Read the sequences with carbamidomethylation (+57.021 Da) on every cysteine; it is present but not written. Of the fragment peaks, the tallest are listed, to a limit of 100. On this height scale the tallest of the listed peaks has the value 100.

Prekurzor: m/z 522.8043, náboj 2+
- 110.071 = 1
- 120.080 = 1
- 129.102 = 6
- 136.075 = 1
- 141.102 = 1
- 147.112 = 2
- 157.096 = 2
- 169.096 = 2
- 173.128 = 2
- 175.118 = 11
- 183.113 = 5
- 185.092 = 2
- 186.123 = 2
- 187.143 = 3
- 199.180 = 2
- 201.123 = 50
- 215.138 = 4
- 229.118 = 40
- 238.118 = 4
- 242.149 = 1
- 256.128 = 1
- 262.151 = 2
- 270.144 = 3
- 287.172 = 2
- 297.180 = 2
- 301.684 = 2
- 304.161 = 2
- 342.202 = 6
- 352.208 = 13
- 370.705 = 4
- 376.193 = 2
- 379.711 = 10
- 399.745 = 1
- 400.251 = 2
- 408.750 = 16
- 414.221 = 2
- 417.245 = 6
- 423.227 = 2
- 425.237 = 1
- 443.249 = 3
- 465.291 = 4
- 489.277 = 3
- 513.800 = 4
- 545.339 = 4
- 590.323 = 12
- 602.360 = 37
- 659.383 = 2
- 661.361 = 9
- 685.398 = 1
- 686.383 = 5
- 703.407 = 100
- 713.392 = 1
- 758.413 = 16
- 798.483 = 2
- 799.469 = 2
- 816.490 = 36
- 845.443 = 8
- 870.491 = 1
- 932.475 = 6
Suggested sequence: DLITGKIER (99%)
Modifications: none
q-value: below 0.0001
Protein match: succinate dehydrogenase (Fjoh_0676, A5FM52)
Residues: 208-216
Neutral mass: 1043.594 Da
Ions assigned: {"y1": 175.118, "y2": 304.161, "y3": 417.245, "y4": 545.339, "y5": 602.360, "y5++": 301.684, "y6": 703.407, "y6++": 352.208, "y7": 816.490, "y7++": 408.750, "y8++": 465.291, "b2": 229.118, "b3": 342.202, "b4": 443.249, "b8": 870.491, "y6-H2O": 685.398, "y6-NH3": 686.383, "y7-H2O": 798.483, "y7-NH3": 799.469, "y7-H2O++": 399.745, "b4-H2O": 425.237, "a2": 201.123, "parent-H2O++": 513.800, "int GK": 186.123, "int IT-CO": 187.143, "int IT": 215.138, "int TGK": 287.172, "int ITGK": 400.251}
Likely interfering peptide: LSSPATLNSR, charge 2, m/z 523.28; its peaks: y2 262.151, y3 376.193, y4 489.277, y5 590.323, y6 661.361, y7 758.413, y8 845.443, y9 932.475

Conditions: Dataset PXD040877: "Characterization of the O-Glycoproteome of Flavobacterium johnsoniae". The biological material was derived from Flavobacterium johnsoniae UW101. Conditions of this sample: strain: UW101; extract: SDS-PAGE gel bands, trypsin digest. Protease: trypsin. Instrument of acquisition: Orbitrap Fusion Lumos.